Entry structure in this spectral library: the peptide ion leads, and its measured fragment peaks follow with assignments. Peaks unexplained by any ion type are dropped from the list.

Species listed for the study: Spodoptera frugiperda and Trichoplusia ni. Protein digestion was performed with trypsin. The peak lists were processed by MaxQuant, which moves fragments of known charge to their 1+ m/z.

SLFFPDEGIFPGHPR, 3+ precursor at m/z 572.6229
110.07 5 immonium H
120.08 100 immonium F
155.08 2 int(PG)
173.13 83 a2
175.12 5 y1
185.09 8 int(PD-CO)
187.07 2 int(EG)
201.12 32 b2
205.12 2 y3++
213.09 21 int(PD)
217.13 3 int(FP-CO)
245.08 2 int(DE)
245.13 2 int(FP)
255.14 3 y2-NH3
267.15 20 int(FF-CO)
272.17 19 y2
292.14 5 int(PGH)
295.14 3 int(FF)
300.15 2 int(EGI)
302.10 6 int(DEG)
330.18 2 b3-H2O
342.13 13 int(PDE)
348.19 12 b3
360.15 3 int(FPD)
399.15 18 int(PDEG)
409.23 3 y3
415.18 2 int(DEGI)
439.21 2 int(FPGH)
466.25 9 y4
489.20 2 int(FPDE)
512.23 7 int(PDEGI)
563.30 81 y5
659.30 3 int(PDEGIF)
710.37 48 y6
823.45 7 y7
880.48 20 y8
991.51 4 y9-H2O
1009.52 16 y9
1124.54 16 y10
1203.58 1 y11-H2O
1221.60 22 y11
1368.66 2 y12
Posterior probability: 0.99

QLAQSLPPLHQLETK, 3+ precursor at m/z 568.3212
110.07 15 immonium H
129.10 14 y1-H2O
130.09 8 y1-NH3
147.11 11 y1
198.09 6 int(QS-H2O)
200.10 16 int(AQ)
214.15 26 a2
216.10 4 int(QS)
224.14 9 b2-H2O
225.12 5 b2-NH3
230.15 5 y2-H2O
242.15 8 b2
248.16 23 y2
266.12 5 int(HQ)
269.12 12 int(AQS-H2O)
287.13 10 int(AQS)
295.18 4 b3-H2O
296.16 8 b3-NH3
308.20 4 int(LPP)
313.19 9 b3
359.19 3 y3-H2O
378.21 8 y6++
423.24 5 b4-H2O
445.26 5 int(PPLH)
476.26 3 int(PLHQ)
490.29 4 y4
508.25 4 int(HQLE)
510.26 14 b5-H2O
573.32 6 int(PPLHQ)
589.35 3 int(PLHQL)
601.32 4 y5-NH3
618.35 6 y5
623.35 12 b6-H2O
686.40 4 int(PPLHQL)
718.39 6 int(PLHQLE)
755.40 14 y6
868.49 7 y7
947.53 4 y8-H2O
965.54 41 y8
1044.58 9 y9-H2O
1062.59 100 y9
1372.76 3 y12-H2O
Posterior probability: 0.99